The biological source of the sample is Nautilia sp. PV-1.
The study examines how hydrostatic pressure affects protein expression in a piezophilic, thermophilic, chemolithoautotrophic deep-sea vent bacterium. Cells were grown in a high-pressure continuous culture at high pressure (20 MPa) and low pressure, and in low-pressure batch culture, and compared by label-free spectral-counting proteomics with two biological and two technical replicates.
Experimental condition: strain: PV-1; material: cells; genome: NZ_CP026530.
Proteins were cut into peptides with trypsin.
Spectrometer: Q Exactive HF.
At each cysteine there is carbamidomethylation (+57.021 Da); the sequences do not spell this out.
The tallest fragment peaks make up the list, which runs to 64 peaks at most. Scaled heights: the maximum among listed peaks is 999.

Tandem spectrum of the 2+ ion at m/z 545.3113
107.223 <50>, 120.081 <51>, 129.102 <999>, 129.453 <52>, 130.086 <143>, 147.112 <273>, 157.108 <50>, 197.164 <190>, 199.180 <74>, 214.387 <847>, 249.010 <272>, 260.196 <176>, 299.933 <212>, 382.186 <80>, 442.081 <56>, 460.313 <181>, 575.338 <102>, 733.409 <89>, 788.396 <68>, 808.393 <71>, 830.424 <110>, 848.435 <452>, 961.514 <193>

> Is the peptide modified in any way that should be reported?
Yes: deamidation on N6.

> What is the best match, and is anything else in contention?
KIDSAN[Deamidated]SIIK (confidence 98%)

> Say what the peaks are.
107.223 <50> ?, 120.081 <51> ?, 129.102 <999> y1-H2O, 129.453 <52> ?, 130.086 <143> y1-NH3, 147.112 <273> y1, 157.108 <50> ?, 197.164 <190> ?, 199.180 <74> ?, 214.387 <847> ?, 249.010 <272> ?, 260.196 <176> y2, 299.933 <212> ?, 382.186 <80> ?, 442.081 <56> ?, 460.313 <181> y4, 575.338 <102> y5, 733.409 <89> y7, 788.396 <68> ?, 808.393 <71> ?, 830.424 <110> b8, 848.435 <452> y8, 961.514 <193> y9

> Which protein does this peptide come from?
Trigger factor (tig, B9L6X4, Nautilia profundicola), residues 6 to 15.

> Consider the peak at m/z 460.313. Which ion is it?
m/z 460.313 represents y4, namely the last 4 residues (SIIK), charge 1+.

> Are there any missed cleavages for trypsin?
Yes; the enzyme missed 1, after K1.